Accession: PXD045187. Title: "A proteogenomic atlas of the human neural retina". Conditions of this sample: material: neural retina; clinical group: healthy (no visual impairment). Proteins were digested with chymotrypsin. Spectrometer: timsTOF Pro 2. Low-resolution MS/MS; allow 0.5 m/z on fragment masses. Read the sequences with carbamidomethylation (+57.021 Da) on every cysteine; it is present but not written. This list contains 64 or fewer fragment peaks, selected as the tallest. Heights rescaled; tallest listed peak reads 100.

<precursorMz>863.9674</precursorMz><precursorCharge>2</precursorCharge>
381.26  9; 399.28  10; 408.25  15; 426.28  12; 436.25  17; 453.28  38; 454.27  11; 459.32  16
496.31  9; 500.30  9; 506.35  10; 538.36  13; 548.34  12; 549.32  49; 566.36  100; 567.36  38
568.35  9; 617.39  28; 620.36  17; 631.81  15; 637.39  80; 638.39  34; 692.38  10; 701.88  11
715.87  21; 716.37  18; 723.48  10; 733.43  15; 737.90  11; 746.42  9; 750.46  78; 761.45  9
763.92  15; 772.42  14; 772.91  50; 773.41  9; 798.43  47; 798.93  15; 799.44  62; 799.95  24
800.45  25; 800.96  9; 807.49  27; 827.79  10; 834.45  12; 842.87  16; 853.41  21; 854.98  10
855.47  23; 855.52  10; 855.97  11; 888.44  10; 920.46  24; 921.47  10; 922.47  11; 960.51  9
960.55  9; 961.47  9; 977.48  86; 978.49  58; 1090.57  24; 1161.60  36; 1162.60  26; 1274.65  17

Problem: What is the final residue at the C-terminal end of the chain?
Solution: L/I (leucine or isoleucine).

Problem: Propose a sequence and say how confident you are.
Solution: AGPNLIAIGSSESAQKAL
Confidence: 99%

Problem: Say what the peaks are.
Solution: b5-NH3 at 436.25 | b5 at 453.28 | b5 13C at 454.27 | y4 at 459.32 | a6 at 538.36 | b6-H2O at 548.34 | b6-NH3 at 549.32 | b6 at 566.36 | b6 13C at 567.36 | y6 at 617.39 | b7-NH3 at 620.36 | b7 at 637.39 | b7 13C at 638.39 | b8-NH3 at 733.43 | y7 at 746.42 | b8 at 750.46 | b17^2 at 798.43 | y16^2 at 799.95 | b9 at 807.49 | prec-H2O^2 at 854.98 | y9 at 920.46 | y9 13C at 921.47 | y10-NH3 at 960.51 | y10 at 977.48 | y10 13C at 978.49 | y11 at 1090.57 | y12 at 1161.60 | y12 13C at 1162.60 | y13 at 1274.65

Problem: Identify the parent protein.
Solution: N(G),N(G)-dimethylarginine dimethylaminohydrolase 1 (DDAH1, O94760), residues 181 to 198.

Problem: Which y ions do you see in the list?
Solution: y4, y6, y7, y9, y10, y11, y12, y13 and y16.